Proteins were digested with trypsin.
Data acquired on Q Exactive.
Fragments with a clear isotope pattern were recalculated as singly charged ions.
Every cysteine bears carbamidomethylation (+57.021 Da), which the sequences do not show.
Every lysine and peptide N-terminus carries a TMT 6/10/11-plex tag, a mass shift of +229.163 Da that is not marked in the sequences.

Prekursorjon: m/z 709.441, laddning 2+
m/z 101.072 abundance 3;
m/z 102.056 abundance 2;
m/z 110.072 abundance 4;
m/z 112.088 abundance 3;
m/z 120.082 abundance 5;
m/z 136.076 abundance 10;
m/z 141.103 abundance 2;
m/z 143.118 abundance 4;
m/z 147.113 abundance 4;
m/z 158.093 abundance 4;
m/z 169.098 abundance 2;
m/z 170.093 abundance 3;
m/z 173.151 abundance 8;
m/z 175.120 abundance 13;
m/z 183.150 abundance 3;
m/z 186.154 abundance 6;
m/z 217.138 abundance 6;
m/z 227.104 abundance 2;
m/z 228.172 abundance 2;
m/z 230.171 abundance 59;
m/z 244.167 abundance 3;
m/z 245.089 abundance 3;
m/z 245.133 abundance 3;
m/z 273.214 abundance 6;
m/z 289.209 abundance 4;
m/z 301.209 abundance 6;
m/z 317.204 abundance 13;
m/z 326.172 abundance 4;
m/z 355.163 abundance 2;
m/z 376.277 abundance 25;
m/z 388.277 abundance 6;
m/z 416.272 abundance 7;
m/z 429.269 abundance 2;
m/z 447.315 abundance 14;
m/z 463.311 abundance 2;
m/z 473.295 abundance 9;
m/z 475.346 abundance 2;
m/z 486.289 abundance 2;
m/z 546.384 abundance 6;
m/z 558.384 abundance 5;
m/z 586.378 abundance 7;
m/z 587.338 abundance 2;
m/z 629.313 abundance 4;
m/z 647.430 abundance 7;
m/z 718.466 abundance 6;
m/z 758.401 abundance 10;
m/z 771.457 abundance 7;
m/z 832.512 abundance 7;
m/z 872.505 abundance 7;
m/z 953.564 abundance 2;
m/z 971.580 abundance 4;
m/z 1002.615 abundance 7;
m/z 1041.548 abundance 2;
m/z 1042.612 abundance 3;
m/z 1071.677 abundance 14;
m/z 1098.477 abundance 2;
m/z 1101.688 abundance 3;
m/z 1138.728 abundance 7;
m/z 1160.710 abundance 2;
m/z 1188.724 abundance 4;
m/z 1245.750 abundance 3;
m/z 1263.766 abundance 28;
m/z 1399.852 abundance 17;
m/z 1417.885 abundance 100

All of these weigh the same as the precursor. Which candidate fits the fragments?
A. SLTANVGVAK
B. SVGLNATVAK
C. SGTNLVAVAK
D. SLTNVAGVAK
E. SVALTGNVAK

Choose B, SVGLNATVAK. Matching the b and y ions to the spectrum gives 8 for A, 16 for B, 8 for C, 8 for D and 10 for E.

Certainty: 99%
Fragment ions:
precursor	1417.885
intact tag	230.171
y1	376.277
y2	447.315
b1	317.204
b3	473.295
b6	771.457
y8	1002.615
b7	872.505
b2	416.272
y4	647.430
b4	586.378
y6	832.512
a2	388.277
y3	546.384
y5	718.466
a4	558.384
a1	289.209
b8	971.580
b9	1042.612
y9	1101.688
b8-H2O	953.564